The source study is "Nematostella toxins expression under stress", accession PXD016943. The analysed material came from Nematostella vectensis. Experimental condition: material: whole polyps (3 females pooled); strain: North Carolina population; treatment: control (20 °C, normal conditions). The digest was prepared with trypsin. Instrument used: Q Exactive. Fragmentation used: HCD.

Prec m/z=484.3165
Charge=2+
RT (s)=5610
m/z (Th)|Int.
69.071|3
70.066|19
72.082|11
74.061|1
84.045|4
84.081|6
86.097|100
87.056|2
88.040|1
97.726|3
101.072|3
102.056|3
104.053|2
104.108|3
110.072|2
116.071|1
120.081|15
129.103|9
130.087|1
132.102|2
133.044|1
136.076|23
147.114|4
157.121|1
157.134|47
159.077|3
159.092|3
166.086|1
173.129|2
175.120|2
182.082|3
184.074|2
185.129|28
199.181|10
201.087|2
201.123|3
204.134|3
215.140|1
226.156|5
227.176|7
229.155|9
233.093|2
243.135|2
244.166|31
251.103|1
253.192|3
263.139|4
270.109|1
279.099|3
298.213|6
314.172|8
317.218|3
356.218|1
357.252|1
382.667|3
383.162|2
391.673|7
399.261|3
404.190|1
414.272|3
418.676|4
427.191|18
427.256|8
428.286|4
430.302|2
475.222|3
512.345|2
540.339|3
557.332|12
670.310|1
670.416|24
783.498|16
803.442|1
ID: ALILEALPK
How sure: secure
Also possible: nothing close
Monoisotopic mass: 966.6114 Da; Mass error: +7.3 ppm; Intensity explained: 68%; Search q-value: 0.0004; Protein match: Band 7 domain-containing protein (NEMVEDRAFT_v1g189130, A7SF43); Position in protein: 358-366; Peptide ends: one end was not made by the enzyme
What each peak is:
147.114  y1 +K
244.166  y2 +P
357.252  y3 +L
428.286  y4 +A
557.332  y5 +E
670.416  y6 +L
783.498  y7 +I
185.129  b2 +AL
298.213  b3 +I
540.339  b5 +LE
129.103  y1-H2O
130.087  y1-NH3
226.156  y2-H2O
157.134  a2
512.345  a5
199.181  internal LI-CO
201.087  internal EA
215.140  internal LE-CO
227.176  internal LI
243.135  internal LE
314.172  internal LEA
356.218  internal ILE
427.256  internal ILEA
70.066  immonium P
84.045  immonium E-H2O
84.081  immonium K-NH3
86.097  immonium L/I
102.056  immonium E